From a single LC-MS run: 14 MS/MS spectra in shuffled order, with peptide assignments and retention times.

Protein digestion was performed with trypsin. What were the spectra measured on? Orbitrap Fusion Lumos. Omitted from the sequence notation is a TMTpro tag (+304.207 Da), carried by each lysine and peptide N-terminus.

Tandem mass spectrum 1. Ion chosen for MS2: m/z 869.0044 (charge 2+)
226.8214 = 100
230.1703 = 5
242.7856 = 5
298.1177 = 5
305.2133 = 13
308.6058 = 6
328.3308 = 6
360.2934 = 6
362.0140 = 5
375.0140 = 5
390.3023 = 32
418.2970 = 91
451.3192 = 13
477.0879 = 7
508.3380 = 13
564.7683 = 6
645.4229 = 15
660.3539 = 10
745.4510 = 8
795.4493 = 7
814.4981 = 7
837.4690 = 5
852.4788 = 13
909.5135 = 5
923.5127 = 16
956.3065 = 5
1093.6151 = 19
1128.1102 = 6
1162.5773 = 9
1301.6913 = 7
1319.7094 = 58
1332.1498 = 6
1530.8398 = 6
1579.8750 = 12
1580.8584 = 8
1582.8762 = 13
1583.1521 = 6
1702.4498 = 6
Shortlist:
1) IPEGLAGGTEGK (prob. 99%)
Identified fragments:
y1 +K: 451.3192
y2 +G: 508.3380
y5 +GTE: 795.4493
y6 +G: 852.4788
y7 +A: 923.5127
y9 +GL: 1093.6151
y11 +PE: 1319.7094
y11 2+: 660.3539
b1 +I: 418.2970
b5: 814.4981
y11-H2O: 1301.6913
a1: 390.3023
whole tag: 305.2133
RT (min): 62.7

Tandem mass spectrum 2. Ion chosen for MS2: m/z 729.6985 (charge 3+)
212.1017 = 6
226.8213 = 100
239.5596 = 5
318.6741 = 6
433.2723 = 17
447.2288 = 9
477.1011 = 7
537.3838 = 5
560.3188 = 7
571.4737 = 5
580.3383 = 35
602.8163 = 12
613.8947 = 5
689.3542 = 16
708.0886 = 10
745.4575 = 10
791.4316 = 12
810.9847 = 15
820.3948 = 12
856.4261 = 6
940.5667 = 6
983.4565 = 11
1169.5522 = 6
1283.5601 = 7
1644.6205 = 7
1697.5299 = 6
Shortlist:
1) QFPNIDNAYMELGTNR (prob. 99%)
Identified fragments:
y4: 447.2288
y6 +EL: 689.3542
y7 +M: 820.3948
y8 +Y: 983.4565
y11 +DNA: 1283.5601
b1 +Q: 433.2723
b2 +F: 580.3383
b4 +PN: 791.4316
RT (min): 78.7

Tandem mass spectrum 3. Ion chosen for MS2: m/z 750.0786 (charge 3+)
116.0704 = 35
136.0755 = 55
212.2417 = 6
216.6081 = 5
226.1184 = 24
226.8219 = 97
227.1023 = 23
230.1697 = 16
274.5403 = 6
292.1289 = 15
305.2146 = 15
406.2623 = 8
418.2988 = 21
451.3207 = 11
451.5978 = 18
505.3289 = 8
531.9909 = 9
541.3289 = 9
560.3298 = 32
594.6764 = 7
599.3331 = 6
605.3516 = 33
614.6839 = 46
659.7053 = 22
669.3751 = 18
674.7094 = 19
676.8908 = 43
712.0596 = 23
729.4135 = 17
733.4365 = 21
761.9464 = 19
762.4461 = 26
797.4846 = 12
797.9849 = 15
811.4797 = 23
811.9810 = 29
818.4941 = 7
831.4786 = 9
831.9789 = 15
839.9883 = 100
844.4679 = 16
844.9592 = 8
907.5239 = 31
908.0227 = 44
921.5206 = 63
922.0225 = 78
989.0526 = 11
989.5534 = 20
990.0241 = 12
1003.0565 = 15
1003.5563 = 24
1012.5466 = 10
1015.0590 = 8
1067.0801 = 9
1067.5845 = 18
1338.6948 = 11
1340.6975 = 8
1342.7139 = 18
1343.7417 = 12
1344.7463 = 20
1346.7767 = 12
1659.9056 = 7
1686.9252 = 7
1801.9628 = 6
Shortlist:
1) TRKENDLGVGYYQP (prob. 99%)
Identified fragments:
y1 +P: 116.0704
b1 +T: 406.2623
b6 2+: 676.8908
b7 2+ +L: 733.4365
b8 2+ +G: 761.9464
b9 2+ +V: 811.4797
b10 2+ +G: 839.9883
b11 2+ +Y: 921.5206
b12 2+ +Y: 1003.0565
b13 2+ +Q: 1067.0801
y2-H2O: 226.1184
y2-NH3: 227.1023
b10-NH3 2+: 831.4786
immonium Y: 136.0755
whole tag: 305.2146
b8 2+ isotope: 762.4461
b9 2+ isotope: 811.9810
b10-NH3 2+ isotope: 831.9789
b11 2+ isotope: 922.0225
b12 2+ isotope: 1003.5563
b13 2+ isotope: 1067.5845
RT (min): 55.8

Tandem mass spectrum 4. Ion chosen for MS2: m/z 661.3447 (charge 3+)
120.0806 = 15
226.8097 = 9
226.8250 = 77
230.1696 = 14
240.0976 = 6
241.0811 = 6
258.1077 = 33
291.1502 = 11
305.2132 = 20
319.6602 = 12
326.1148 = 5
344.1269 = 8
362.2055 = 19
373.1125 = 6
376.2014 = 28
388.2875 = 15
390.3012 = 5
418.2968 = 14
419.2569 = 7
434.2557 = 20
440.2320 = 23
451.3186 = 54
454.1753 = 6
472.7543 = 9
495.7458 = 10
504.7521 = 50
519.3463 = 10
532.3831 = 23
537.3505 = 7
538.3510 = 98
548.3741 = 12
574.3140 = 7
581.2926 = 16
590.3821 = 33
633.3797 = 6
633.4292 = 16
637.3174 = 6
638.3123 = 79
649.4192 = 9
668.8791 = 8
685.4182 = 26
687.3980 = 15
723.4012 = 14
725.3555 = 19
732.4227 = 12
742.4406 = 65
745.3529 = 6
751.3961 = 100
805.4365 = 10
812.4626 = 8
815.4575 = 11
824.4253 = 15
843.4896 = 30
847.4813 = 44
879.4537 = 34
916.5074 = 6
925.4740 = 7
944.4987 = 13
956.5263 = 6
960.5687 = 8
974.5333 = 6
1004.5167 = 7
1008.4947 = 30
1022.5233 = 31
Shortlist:
1) EM[Oxidation]GLQEMTGFSK (prob. 99%)
Identified fragments:
y1 +K: 451.3186
y2 +S: 538.3510
y3 +F: 685.4182
y4 +G: 742.4406
y5 +T: 843.4896
y6 +M: 974.5333
b1 +E: 434.2557
b2 +M[Oxidation]: 581.2926
b3 +G: 638.3123
b4 +L: 751.3961
b5 +Q: 879.4537
b6 +E: 1008.4947
b3-CH4SO: 574.3140
b4-CH4SO: 687.3980
b5-CH4SO: 815.4575
b6-CH4SO: 944.4987
a4: 723.4012
int. QE-H2O: 240.0976
int. QE: 258.1077
immonium F: 120.0806
whole tag: 305.2132
Probable co-eluting peptide: TIAAADLPTVGTAGTYR [z=3] - b2 519.3463, b3 590.3821, y7 725.3555, y8 824.4253, b6 847.4813, y9 925.4740, b7 960.5687, y10 1022.5233
RT (min): 68.0

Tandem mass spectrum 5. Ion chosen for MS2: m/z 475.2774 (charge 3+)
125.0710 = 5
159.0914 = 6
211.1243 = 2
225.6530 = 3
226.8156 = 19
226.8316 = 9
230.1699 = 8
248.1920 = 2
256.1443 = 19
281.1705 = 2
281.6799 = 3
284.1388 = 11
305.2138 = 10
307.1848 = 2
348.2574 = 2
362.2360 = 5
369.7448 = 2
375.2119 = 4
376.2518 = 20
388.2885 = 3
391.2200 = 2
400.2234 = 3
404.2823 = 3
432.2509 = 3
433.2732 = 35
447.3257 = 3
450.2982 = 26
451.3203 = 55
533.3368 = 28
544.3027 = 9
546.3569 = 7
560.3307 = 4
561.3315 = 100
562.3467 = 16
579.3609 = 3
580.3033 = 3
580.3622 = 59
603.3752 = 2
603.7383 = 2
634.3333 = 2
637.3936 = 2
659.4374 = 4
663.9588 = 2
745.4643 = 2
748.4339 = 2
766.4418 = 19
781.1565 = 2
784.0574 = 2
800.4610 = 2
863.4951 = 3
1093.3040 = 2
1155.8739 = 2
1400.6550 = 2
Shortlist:
1) AGQPWEK (prob. 99%)
Identified fragments:
y1 +K: 451.3203
y2 +E: 580.3622
y3 +W: 766.4418
y4 +P: 863.4951
y4 2+: 432.2509
b1 +A: 376.2518
b2 +G: 433.2732
b3 +Q: 561.3315
y2-H2O: 562.3467
y2-H2O 2+: 281.6799
y3-H2O: 748.4339
y3-NH3 2+: 375.2119
b3-NH3: 544.3027
a1: 348.2574
a3: 533.3368
int. PW-CO: 256.1443
int. PW: 284.1388
immonium W: 159.0914
whole tag: 305.2138
RT (min): 53.2

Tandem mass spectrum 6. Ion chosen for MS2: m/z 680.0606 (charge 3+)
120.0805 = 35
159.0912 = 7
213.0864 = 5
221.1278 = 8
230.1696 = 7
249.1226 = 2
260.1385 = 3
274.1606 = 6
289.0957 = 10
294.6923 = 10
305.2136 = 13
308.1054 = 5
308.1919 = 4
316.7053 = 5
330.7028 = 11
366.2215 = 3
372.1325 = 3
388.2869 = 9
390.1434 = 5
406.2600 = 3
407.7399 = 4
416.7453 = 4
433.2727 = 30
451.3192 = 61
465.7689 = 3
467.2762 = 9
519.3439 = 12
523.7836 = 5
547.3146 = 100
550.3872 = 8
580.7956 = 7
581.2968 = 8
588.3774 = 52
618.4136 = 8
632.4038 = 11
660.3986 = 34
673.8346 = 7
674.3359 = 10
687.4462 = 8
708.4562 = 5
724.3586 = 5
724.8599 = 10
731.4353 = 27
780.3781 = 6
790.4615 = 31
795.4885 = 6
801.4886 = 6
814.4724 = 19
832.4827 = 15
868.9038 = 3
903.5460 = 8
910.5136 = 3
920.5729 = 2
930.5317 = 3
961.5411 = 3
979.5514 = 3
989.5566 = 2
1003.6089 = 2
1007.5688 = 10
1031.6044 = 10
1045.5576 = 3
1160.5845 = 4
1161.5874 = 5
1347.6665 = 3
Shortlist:
1) TLVGDLQPDSGTVK (prob. 99%)
Identified fragments:
y1 +K: 451.3192
y2 +V: 550.3872
y4 +GT: 708.4562
y5 +S: 795.4885
y6 +D: 910.5136
y7 +P: 1007.5688
b1 +T: 406.2600
b2 +L: 519.3439
b3 +V: 618.4136
b5 +GD: 790.4615
b6 +L: 903.5460
b7 +Q: 1031.6044
y7-H2O: 989.5566
a7: 1003.6089
whole tag: 305.2136
RT (min): 68.0

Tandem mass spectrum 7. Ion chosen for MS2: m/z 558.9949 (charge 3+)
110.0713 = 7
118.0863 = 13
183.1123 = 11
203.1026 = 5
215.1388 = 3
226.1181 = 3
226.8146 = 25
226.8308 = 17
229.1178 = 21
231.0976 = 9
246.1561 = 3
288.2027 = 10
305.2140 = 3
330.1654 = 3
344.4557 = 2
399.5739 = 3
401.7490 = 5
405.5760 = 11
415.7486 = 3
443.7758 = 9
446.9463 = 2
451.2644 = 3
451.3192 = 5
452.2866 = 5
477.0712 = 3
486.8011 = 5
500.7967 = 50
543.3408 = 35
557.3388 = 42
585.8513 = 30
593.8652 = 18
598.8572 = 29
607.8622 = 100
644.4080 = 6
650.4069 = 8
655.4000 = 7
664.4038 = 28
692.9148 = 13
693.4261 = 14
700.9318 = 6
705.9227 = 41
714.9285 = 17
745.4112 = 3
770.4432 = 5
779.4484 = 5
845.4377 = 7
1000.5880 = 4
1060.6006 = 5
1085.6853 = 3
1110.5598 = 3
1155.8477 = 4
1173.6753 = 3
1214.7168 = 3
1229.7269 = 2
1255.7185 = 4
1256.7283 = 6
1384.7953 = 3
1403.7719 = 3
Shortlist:
1) SRLPQNITLTEV (prob. 99%)
Identified fragments:
y1 +V: 118.0863
b5 2+: 443.7758
b6 +N: 1000.5880
b6 2+: 500.7967
b7 2+ +I: 557.3388
b8 +T: 1214.7168
b8 2+: 607.8622
b9 2+ +L: 664.4038
b10 2+ +T: 714.9285
b11 2+ +E: 779.4484
y2-H2O: 229.1178
y3-H2O: 330.1654
b3-NH3: 644.4080
b8-H2O 2+: 598.8572
b9-H2O 2+: 655.4000
b10-H2O 2+: 705.9227
b11-H2O 2+: 770.4432
int. TE-CO: 203.1026
int. IT: 215.1388
int. PQ: 226.1181
int. TE: 231.0976
whole tag: 305.2140
RT (min): 68.9

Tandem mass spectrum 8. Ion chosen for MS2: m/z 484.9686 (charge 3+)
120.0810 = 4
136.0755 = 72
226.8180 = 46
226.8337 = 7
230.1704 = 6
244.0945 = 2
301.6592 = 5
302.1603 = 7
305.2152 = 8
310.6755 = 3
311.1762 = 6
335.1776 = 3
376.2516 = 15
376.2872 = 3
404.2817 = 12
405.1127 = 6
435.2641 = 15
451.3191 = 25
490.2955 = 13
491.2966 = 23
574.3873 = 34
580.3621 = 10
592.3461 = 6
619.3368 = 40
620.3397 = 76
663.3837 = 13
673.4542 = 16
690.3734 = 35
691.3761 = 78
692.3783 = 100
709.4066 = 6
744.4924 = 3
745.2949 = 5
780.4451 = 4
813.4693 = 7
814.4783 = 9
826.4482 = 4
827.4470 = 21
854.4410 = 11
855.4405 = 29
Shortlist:
1) VIGVAEEK (prob. 99%)
Identified fragments:
y1 +K: 451.3191
y2 +E: 580.3621
y3 +E: 709.4066
y4 +A: 780.4451
b1 +V: 404.2817
b3 +IG: 574.3873
b4 +V: 673.4542
b5 +A: 744.4924
y3-NH3: 692.3783
a1: 376.2872
whole tag: 305.2152
RT (min): 60.0

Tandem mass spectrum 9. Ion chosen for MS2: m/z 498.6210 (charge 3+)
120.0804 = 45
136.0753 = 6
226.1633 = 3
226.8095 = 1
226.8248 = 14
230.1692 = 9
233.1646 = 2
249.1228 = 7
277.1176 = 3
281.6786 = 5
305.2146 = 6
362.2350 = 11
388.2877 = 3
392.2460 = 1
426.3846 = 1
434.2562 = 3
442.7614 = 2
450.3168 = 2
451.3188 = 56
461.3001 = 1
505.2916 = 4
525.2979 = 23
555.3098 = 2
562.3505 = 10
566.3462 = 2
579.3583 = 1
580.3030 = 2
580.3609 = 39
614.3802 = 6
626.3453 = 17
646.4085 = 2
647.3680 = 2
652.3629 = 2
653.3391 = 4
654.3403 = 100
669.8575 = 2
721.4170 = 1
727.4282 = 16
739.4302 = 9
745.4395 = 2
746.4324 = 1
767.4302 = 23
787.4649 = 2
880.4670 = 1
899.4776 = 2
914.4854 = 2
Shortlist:
1) GYEIFEK (prob. 99%)
Identified fragments:
y1 +K: 451.3188
y1 2+: 226.1633
y2 +E: 580.3609
y3 +F: 727.4282
b1 +G: 362.2350
b2 +Y: 525.2979
b3 +E: 654.3403
b4 +I: 767.4302
b5 +F: 914.4854
y2-H2O: 562.3505
y2-H2O 2+: 281.6786
a3: 626.3453
a4: 739.4302
int. FE-CO: 249.1228
int. FE: 277.1176
immonium F: 120.0804
immonium Y: 136.0753
whole tag: 305.2146
RT (min): 69.8

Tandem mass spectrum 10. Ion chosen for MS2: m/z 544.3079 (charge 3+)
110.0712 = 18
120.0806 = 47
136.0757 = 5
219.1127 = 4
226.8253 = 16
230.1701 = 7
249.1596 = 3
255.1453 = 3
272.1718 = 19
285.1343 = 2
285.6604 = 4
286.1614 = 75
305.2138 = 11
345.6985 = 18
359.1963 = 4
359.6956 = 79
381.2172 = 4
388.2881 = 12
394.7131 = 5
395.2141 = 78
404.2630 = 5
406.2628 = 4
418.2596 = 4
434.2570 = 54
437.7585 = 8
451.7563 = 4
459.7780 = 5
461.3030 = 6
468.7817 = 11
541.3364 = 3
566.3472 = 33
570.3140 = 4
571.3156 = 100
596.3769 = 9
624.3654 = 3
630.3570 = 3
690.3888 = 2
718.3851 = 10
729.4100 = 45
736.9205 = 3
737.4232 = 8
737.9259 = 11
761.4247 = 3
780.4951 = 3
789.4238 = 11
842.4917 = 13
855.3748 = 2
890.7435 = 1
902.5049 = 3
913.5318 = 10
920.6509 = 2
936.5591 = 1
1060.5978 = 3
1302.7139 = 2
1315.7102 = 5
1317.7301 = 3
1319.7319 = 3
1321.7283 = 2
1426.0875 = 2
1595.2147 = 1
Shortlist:
1) EHFAIYKD (prob. 99%)
Identified fragments:
y2 +KD: 566.3472
y3 +Y: 729.4100
y4 +I: 842.4917
y5 +A: 913.5318
y6 +F: 1060.5978
b1 +E: 434.2570
b2 +H: 571.3156
b2 2+: 286.1614
b3 +F: 718.3851
b3 2+: 359.6956
b4 +A: 789.4238
b4 2+: 395.2141
b5 +I: 902.5049
b5 2+: 451.7563
a1: 406.2628
a3: 690.3888
a4: 761.4247
int. FA: 219.1127
int. HF: 285.1343
int. YK: 596.3769
int. AIYK: 780.4951
immonium H: 110.0712
immonium F: 120.0806
immonium Y: 136.0757
whole tag: 305.2138
RT (min): 56.7

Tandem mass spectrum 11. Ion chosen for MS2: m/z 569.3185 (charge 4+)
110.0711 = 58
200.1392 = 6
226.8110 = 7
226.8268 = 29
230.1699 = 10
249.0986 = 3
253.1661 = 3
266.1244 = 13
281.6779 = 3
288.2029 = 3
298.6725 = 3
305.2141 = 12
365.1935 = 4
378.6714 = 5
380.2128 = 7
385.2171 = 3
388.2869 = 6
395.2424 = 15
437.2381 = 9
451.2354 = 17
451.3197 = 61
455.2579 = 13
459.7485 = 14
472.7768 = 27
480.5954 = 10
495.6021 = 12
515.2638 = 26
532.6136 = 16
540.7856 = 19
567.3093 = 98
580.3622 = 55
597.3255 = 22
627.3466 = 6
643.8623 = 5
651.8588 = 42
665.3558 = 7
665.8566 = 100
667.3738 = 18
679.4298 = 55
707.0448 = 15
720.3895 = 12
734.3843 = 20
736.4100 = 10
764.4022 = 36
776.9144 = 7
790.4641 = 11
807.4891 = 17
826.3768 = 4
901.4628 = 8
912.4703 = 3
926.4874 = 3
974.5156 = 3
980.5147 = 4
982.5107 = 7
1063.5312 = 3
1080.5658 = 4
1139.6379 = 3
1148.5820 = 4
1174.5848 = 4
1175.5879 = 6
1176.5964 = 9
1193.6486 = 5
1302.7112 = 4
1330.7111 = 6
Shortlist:
1) FDLRDELHHQVEK (prob. 99%)
Identified fragments:
y1 +K: 451.3197
y2 +E: 580.3622
y3 +V: 679.4298
y4 +Q: 807.4891
y5 2+ +H: 472.7768
b2 +FD: 567.3093
b6: 1080.5658
b6 2+: 540.7856
b7 +L: 1193.6486
b7 2+: 597.3255
b8 +H: 1330.7111
b8 2+: 665.8566
b9 2+ +H: 734.3843
b10 3+ +Q: 532.6136
b12 2+ +VE: 912.4703
y2-H2O 2+: 281.6779
y4-NH3: 790.4641
y4-H2O 2+: 395.2424
b6-NH3: 1063.5312
a8: 1302.7112
int. HQ: 266.1244
int. HQV: 365.1935
int. DLR: 385.2171
immonium H: 110.0711
whole tag: 305.2141
RT (min): 59.6

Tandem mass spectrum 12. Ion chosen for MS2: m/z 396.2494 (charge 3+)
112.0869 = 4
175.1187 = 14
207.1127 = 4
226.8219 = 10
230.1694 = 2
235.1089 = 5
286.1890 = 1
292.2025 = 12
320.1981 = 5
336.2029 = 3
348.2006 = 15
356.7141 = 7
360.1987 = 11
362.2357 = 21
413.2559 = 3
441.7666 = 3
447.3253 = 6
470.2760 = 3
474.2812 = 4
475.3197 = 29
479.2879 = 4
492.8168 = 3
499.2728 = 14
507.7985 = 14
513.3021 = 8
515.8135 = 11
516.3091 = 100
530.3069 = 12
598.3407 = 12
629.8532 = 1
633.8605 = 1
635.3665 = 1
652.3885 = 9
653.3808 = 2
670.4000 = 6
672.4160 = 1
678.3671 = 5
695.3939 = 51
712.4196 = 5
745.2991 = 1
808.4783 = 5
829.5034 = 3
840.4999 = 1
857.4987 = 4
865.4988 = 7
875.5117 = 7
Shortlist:
1) GLPVRGQR (prob. 99%)
Identified fragments:
y1 +R: 175.1187
y3 +GQ: 360.1987
y6 +PVR: 712.4196
y6 2+: 356.7141
y7 2+ +L: 413.2559
b1 +G: 362.2357
b2 +L: 475.3197
y4-NH3: 499.2728
y5-NH3: 598.3407
y6-NH3: 695.3939
y6-NH3 2+: 348.2006
y7-NH3: 808.4783
a2: 447.3253
immonium R-NH3: 112.0869
RT (min): 34.6

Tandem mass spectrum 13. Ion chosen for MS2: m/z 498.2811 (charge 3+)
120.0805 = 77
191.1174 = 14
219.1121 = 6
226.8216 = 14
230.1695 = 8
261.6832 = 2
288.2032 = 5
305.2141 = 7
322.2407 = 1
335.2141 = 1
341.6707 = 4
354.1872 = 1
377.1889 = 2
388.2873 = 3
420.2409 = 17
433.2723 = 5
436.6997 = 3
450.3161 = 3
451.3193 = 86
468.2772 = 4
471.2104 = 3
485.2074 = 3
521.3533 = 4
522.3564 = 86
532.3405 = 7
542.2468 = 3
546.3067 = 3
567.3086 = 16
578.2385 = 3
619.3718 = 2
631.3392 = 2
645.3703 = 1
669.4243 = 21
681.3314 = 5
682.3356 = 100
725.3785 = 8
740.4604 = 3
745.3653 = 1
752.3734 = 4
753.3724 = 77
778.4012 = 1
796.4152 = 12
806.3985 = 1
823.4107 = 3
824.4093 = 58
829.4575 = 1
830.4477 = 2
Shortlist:
1) DFDAAFAK (prob. 99%)
Identified fragments:
y1 +K: 451.3193
y2 +A: 522.3564
y2 2+: 261.6832
y3 +F: 669.4243
y3 2+: 335.2141
y4 +A: 740.4604
b1 +D: 420.2409
b2 +F: 567.3086
b3 +D: 682.3356
b4 +A: 753.3724
b5 +A: 824.4093
b5-H2O: 806.3985
a4: 725.3785
a5: 796.4152
int. AF-CO: 191.1174
int. AF: 219.1121
immonium F: 120.0805
whole tag: 305.2141
RT (min): 68.8

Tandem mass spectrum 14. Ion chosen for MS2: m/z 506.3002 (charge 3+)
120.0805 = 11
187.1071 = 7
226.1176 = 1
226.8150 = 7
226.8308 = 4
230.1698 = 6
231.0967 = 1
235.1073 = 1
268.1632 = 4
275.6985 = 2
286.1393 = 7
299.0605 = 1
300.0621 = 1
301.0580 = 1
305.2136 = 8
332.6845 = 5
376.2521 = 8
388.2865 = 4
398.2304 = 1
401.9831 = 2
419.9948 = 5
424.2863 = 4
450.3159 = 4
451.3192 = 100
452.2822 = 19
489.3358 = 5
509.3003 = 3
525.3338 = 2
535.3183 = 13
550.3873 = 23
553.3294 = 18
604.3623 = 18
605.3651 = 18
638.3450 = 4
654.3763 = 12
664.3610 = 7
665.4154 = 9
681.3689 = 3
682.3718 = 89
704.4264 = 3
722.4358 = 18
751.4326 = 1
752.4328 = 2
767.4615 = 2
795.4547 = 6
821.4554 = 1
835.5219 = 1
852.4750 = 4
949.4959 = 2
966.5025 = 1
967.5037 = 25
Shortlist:
1) FTELGDVK (prob. 99%)
Identified fragments:
y1 +K: 451.3192
y2 +V: 550.3873
y2 2+: 275.6985
y3 +D: 665.4154
y4 +G: 722.4358
y5 +L: 835.5219
b1 +F: 452.2822
b2 +T: 553.3294
b3 +E: 682.3718
b4 +L: 795.4547
b5 +G: 852.4750
b6 +D: 967.5037
y4-H2O: 704.4264
b2-H2O: 535.3183
b3-H2O: 664.3610
b6-H2O: 949.4959
a1: 424.2863
a2: 525.3338
a3: 654.3763
a4: 767.4615
int. TE: 231.0967
int. LGD: 286.1393
immonium F: 120.0805
whole tag: 305.2136
RT (min): 70.1